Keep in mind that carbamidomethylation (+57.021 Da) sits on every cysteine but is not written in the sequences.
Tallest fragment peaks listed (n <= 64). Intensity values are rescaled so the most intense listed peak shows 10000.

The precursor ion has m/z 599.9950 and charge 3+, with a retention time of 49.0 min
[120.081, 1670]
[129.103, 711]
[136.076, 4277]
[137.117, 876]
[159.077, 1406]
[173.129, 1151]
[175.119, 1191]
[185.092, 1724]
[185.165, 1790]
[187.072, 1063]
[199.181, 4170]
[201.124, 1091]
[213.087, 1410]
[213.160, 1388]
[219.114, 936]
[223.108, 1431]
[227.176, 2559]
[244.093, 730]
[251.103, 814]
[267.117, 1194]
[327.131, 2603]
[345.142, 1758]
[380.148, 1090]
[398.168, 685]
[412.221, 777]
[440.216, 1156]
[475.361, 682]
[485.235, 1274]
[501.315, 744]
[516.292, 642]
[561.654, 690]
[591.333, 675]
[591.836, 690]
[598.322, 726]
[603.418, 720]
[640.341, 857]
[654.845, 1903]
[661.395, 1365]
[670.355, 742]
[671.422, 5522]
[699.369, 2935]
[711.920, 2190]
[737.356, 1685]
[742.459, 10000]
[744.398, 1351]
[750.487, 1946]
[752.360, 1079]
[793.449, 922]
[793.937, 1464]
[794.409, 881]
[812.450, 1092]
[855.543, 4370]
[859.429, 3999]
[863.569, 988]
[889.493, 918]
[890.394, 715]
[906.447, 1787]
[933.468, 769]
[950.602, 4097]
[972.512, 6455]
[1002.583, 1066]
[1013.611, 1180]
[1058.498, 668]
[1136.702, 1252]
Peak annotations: 475.361 (y4) | 603.418 (y5) | 750.487 (y6) | 863.569 (y7) | 950.602 (y8) | 1136.702 (y10) | 661.395 (y12++) | 711.920 (y13++) | 793.449 (y14++) | 561.654 (y15+++) | 213.087 (b2) | 137.117 (y1-H2O) | 185.092 (a2) | 120.081 (F immonium) | 136.076 (Y immonium)
Peptide: DPYTGQSVSLFQALK(+8)K(+8), probability 0.99
Monoisotopic mass: 1796.9643 Da
Error: -0.7 ppm
Intensity explained: 22%
Bond coverage: 10 of 15
From protein: Plectin (PLEC, Q15149)
Protein's organism: Homo sapiens
Order taken from the database: G5-Q6, S7-V8, A13-K16

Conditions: Species of origin: Homo sapiens. Cleavage enzyme: trypsin. Fragmentation: HCD; instrument: Orbitrap Fusion Lumos.